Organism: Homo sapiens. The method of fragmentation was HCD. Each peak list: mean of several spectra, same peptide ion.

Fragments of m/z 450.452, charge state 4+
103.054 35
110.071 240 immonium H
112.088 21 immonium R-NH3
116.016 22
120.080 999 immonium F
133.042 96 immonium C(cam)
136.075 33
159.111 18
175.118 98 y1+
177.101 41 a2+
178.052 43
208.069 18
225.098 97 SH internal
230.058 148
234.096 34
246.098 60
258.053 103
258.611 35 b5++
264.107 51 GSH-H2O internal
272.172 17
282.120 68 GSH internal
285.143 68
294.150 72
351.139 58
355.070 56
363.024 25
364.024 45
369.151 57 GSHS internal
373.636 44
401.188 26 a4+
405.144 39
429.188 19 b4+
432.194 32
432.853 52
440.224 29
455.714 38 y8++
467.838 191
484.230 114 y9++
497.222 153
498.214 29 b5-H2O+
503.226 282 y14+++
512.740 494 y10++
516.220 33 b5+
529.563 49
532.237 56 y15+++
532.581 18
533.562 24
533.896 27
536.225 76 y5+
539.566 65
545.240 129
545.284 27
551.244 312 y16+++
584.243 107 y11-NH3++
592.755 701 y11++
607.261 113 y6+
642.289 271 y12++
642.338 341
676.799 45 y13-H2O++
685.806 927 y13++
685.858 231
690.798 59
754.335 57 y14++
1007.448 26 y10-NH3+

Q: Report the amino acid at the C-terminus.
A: That is arginine (R).

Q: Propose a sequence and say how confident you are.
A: {"FGSHSVC[Carbamidomethyl]GGFRAGSC[Carbamidomethyl]GR": "almost certain"}

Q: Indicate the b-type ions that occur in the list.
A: b4 and b5.

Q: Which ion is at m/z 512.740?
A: m/z 512.740 is due to y10++, that is, the last 10 residues (GGFRAGSCGR), charge 2+.

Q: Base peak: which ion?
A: The m/z 120.080 peak is immonium F, meaning the immonium ion of phenylalanine.